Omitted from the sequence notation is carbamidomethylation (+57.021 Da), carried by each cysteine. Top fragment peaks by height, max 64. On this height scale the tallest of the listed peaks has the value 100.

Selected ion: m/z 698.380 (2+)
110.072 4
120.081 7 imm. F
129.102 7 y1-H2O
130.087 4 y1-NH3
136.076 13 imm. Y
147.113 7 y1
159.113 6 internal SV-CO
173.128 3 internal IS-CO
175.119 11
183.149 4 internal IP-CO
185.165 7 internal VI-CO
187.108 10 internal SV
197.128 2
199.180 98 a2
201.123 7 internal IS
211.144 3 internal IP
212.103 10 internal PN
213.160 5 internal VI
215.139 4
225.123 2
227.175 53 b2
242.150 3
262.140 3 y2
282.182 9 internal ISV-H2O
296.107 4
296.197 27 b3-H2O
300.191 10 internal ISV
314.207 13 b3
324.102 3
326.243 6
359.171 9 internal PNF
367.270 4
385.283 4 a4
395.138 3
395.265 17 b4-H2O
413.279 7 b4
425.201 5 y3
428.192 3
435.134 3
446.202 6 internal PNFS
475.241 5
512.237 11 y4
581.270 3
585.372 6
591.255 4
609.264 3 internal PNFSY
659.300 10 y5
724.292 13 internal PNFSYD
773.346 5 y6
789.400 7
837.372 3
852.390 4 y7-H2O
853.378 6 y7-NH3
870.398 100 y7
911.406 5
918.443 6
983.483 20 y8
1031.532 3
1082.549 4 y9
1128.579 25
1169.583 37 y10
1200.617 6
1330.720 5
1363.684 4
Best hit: IISVIPNFSYDK
Confidence in the match: 99%
Calculated monoisotopic mass: 1394.7446 Da; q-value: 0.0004; Measured neutral mass: 1394.745 Da; Residues the ladder does not order: none

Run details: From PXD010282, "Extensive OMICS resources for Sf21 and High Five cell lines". Species listed for the study: Spodoptera frugiperda and Trichoplusia ni. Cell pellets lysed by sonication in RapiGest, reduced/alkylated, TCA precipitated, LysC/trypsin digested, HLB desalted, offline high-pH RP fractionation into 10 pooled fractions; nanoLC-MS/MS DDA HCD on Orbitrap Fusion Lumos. Sample details: strain: Sf21; material: cells; extract: tryptic peptides, high pH reversed-phase prefractionated; method: MaxQuant Andromeda peak list, HCD FTMS. Proteolytic enzyme: trypsin. Charge deconvolution was applied to those fragments whose charge was readable.